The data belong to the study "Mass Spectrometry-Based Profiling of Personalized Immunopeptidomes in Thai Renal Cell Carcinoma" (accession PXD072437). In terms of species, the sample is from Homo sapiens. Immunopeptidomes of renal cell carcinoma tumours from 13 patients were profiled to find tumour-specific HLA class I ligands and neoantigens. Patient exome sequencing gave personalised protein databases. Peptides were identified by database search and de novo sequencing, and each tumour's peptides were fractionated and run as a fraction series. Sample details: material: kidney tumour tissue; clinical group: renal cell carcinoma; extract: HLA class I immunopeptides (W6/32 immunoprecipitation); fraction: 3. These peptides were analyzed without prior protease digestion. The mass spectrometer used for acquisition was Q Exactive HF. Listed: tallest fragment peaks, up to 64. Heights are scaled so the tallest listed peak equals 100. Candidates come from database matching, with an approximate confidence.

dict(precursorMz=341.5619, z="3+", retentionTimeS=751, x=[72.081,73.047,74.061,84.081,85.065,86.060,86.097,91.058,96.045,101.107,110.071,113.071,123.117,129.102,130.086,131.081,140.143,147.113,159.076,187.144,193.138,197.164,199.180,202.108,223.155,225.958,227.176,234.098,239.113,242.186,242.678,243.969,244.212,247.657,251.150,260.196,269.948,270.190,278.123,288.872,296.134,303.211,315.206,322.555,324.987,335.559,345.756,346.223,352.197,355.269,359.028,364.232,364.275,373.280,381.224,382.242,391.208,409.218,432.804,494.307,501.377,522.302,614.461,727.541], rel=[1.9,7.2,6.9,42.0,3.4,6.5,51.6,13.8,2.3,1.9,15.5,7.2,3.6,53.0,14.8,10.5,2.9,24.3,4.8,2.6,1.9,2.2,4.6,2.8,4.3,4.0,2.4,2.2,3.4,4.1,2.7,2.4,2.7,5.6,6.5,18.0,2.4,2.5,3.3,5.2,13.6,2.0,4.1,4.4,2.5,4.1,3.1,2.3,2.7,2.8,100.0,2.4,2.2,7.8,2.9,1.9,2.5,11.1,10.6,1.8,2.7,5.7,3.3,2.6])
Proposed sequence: GTHLLKILK, 99%
Modifications: none; Formula: C48H87N13O11; Monoisotopic mass: 1021.6648 Da; Precursor mass error: -0.9 ppm; Bond coverage: 8 of 8; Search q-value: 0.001; Protein: Transcription elongation factor SPT6 (SUPT6H, Q7KZ85); Organism: Homo sapiens; Neutral mass: 1021.664 Da; Residues the ladder does not order: none
Marked peaks:
* 74.061 = y1++
* 84.081 = imm(K-NH3)
* 86.097 = imm(L/I)
* 101.107 = imm(K)
* 110.071 = imm(H)
* 129.102 = y1-H2O
* 130.086 = y1-NH3
* 131.081 = a2
* 147.113 = y1
* 159.076 = b2
* 187.144 = y3++
* 242.186 = y2-H2O
* 242.678 = y4-NH3++
* 260.196 = y2
* 278.123 = b3-H2O
* 288.872 = y7+++
* 296.134 = b3
* 322.555 = y8+++
* 335.559 = p-H2O+++
* 352.197 = internal-THL
* 355.269 = y3-H2O
* 364.232 = internal-HLL
* 364.275 = y6++
* 373.280 = y3
* 381.224 = a4
* 382.242 = b7++
* 391.208 = b4-H2O
* 409.218 = b4
* 432.804 = y7++
* 494.307 = a5
* 501.377 = y4
* 522.302 = b5
* 614.461 = y5
* 727.541 = y6